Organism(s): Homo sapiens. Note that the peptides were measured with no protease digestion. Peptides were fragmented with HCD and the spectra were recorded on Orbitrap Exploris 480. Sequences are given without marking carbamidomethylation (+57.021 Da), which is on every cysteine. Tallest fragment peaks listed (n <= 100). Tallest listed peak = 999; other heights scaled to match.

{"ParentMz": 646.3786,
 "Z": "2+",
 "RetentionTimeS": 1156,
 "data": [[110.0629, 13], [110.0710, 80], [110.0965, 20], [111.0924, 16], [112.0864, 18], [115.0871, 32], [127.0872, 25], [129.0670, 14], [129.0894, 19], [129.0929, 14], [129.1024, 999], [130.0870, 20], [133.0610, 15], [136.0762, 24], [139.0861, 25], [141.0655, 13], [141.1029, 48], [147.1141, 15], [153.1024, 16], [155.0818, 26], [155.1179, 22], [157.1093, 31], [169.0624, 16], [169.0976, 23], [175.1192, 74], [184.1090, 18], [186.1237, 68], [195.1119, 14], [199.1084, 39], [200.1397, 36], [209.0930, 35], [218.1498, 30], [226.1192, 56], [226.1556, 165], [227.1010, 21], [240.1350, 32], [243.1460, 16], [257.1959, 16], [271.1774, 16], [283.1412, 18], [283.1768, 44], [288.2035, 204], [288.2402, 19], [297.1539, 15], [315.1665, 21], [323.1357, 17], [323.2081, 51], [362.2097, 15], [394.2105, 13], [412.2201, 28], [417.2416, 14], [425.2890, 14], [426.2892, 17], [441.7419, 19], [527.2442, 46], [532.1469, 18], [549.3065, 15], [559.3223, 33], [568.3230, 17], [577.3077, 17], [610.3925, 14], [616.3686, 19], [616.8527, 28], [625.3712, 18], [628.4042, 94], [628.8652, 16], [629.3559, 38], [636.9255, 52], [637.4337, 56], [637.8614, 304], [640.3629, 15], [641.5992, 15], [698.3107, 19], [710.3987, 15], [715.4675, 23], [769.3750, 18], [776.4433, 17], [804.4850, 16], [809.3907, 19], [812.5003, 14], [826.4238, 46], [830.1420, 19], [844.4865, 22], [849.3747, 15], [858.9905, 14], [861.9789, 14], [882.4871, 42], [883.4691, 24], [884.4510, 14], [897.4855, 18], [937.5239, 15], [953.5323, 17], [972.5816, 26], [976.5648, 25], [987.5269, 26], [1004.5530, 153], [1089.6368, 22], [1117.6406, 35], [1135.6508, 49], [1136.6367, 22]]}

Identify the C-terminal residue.
It is arginine (R).

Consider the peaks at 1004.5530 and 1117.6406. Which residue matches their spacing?
They sit 113.0876 apart, and that matches leucine or isoleucine (L/I) (residue mass 113.0841).

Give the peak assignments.
175.1192 is y1 +R | 288.2035 is y2 +L | 417.2416 is y3 +E | 844.4865 is y7 | 972.5816 is y8 +K | 1135.6508 is y9 +Y | 568.3230 is y9 2+ | 577.3077 is b4 | 804.4850 is b6 +KV | 1004.5530 is b8 +AE | 1117.6406 is b9 +L | 559.3223 is b9 2+ | 157.1093 is y1-H2O | 271.1774 is y2-NH3 | 987.5269 is b8-NH3 | 976.5648 is a8 | 1089.6368 is a9 | 637.8614 is precursor-NH3 2+ | 549.3065 is int(YKEK) | 112.0864 is imm R-NH3 | 136.0762 is imm Y

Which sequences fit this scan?
1. RYKEKVAELR, 0.99